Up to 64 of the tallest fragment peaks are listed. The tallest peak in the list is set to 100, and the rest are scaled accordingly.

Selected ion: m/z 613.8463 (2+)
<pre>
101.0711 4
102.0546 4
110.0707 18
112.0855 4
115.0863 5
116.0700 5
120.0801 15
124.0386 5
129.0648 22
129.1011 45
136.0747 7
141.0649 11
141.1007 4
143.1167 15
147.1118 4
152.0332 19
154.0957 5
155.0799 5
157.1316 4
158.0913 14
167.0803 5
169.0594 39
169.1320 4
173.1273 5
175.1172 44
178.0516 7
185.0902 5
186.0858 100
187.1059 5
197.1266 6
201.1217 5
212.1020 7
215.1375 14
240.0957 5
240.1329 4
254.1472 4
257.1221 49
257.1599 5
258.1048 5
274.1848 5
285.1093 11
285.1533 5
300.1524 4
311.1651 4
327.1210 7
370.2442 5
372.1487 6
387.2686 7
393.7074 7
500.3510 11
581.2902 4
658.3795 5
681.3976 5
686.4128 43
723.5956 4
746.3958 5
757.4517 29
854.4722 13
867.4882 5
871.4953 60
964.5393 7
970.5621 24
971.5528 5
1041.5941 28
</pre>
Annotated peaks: y1+ +R 175.1172, y2+ +V 274.1848, y3+ +L 387.2686, y4+ +I 500.3510, y6+ +GE 686.4128, y7+ +A 757.4517, y8+ +N 871.4953, y9+ +V 970.5621, y10+ +A 1041.5941, b2+ +GQ 186.0858, b3+ +A 257.1221, y2-NH3+ 257.1599, y3-NH3+ 370.2442, y8-NH3+ 854.4722, b2-NH3+ 169.0594, b3-NH3+ 240.0957, a2+ 158.0913, int. AG 129.0648, int. AGE 258.1048, int. AVN 285.1533, int. GEI 300.1524, int. NAGE 372.1487, imm(Q) 101.0711, imm(E) 102.0546, imm(R-NH3) 112.0855
Putative peptide: GQAVNAGEILVR
Confidence in the match: 0.90
Close rivals: none
Mods: none
Calculated mass: 1225.6779 Da
Precursor mass error: +0.1 ppm
Matched intensity: 63%
Bond coverage: 9 of 11
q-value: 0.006
From protein: Large ribosomal subunit protein bL27 (rpmA, Q9L1I1)
Residues: 28-39
Observed mass: 1225.678 Da
Specificity: one end was not made by the enzyme
Order not fixed by the main ion series: G1-Q2, G7-E8

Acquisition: Sample origin: Streptomyces coelicolor A3(2). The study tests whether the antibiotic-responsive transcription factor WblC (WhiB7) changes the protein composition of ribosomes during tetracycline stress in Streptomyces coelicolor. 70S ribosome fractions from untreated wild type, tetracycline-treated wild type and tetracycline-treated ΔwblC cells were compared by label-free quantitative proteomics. YEME cultures treated with 0.25 µg/ml tetracycline for 2 h; 70S ribosomes purified by sucrose gradient, urea denatured, reduced, alkylated, trypsin digested, C18 cleaned; nanoLC C18 100 min gradient, Q Exactive HCD, label-free quantification in MaxQuant. Conditions of this sample: strain: A3(2); material: 70S ribosome fraction; genotype: wild type; treatment: untreated. Digestion of the proteins employed trypsin. Run on Q Exactive, fragmented with HCD.